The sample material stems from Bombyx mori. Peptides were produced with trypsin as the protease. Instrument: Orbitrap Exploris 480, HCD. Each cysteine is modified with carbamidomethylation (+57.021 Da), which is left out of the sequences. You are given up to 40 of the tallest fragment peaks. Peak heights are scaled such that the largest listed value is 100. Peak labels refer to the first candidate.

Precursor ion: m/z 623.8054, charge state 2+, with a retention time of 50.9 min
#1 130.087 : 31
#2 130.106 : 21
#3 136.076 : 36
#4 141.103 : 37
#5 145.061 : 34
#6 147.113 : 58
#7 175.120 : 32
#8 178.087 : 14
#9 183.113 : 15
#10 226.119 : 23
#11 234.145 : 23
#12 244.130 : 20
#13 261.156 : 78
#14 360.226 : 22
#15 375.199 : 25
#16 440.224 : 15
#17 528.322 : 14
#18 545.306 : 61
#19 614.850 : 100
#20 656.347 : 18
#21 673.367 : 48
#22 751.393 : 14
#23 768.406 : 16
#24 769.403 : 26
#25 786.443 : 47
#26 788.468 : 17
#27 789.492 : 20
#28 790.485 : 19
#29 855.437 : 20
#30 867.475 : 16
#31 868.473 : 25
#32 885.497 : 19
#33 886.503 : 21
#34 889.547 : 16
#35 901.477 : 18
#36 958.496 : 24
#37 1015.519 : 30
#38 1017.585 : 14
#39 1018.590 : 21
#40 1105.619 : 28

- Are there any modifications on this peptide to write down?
  No, there is none to report.

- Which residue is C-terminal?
  Arginine, i.e. R.

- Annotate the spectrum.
  m/z 175.120: y1 +R
m/z 375.199: y3 +AE
m/z 545.306: y5 +GL
m/z 673.367: y6 +Q
m/z 786.443: y7 +L
m/z 901.477: y8 +D
m/z 958.496: y9 +G
m/z 1015.519: y10 +G
m/z 145.061: b2 +SG

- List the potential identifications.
  SGSGGDLQGLAER
Est. probability: 99%